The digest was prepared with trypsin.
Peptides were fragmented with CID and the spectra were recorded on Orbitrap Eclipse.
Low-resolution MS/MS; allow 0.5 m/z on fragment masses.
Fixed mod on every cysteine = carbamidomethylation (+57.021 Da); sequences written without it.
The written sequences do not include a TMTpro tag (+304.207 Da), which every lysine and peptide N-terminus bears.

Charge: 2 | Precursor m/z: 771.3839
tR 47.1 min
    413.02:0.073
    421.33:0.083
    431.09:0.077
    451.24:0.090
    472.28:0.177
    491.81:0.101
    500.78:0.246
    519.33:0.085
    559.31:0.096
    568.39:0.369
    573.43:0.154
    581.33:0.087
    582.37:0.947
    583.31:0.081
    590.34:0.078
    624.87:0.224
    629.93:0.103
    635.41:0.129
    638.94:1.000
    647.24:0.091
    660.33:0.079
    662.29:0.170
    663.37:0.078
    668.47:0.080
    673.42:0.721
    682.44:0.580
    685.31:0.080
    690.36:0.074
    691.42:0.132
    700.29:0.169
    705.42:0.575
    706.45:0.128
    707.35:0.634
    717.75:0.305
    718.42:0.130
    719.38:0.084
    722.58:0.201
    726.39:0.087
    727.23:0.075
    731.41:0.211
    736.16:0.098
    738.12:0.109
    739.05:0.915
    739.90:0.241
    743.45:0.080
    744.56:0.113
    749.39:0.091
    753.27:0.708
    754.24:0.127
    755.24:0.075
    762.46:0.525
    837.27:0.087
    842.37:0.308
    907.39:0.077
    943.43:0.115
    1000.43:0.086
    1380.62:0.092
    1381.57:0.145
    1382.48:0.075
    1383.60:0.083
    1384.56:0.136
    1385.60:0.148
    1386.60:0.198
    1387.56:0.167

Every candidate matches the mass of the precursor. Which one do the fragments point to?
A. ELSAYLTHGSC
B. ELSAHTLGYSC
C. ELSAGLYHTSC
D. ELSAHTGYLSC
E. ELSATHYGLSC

D.

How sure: 98%
What each peak is:
a2 519.33
b8(2+) 582.37
b9(2+) 638.94
b10(2+) 682.44
y6 700.29
b4 705.42
b4 M+1 706.45
precursor-18(2+) 762.46
y7 837.27
b5 842.37
b6 943.43
b7 1000.43